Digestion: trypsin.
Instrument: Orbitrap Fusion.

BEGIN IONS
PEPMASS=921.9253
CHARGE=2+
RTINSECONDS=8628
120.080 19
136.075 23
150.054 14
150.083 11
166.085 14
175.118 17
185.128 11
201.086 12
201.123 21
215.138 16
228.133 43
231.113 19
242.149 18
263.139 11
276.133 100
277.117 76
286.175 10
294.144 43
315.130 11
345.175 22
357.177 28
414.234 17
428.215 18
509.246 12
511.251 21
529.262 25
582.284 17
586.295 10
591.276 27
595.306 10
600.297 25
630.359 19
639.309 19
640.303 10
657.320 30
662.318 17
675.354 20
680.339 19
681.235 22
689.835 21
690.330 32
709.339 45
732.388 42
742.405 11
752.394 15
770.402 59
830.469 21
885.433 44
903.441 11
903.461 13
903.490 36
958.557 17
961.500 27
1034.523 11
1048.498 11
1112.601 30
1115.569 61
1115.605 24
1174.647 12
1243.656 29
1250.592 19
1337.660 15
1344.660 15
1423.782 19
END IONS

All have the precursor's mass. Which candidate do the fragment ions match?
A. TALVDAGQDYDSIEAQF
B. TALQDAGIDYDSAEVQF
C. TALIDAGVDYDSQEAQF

B (TALQDAGIDYDSAEVQF). A count of matched b and y ions gives 3 for A, 10 for B and 3 for C.

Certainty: secure
Interpreted peaks:
- y1, 166.085
- y2, 294.144
- b3, 286.175
- b4, 414.234
- b5, 529.262
- b6, 600.297
- b7, 657.320
- b8, 770.402
- b9, 885.433
- b10, 1048.498
- y2-H2O, 276.133
- y2-NH3, 277.117
- y6-H2O, 662.318
- b5-H2O, 511.251
- b6-H2O, 582.284
- b7-H2O, 639.309
- b8-H2O, 752.394
- a8, 742.405
- internal-AGI, 242.149
- internal-QDA, 315.130
- internal-LQD, 357.177
- internal-ALQD, 428.215
- F immonium, 120.080
- Y immonium, 136.075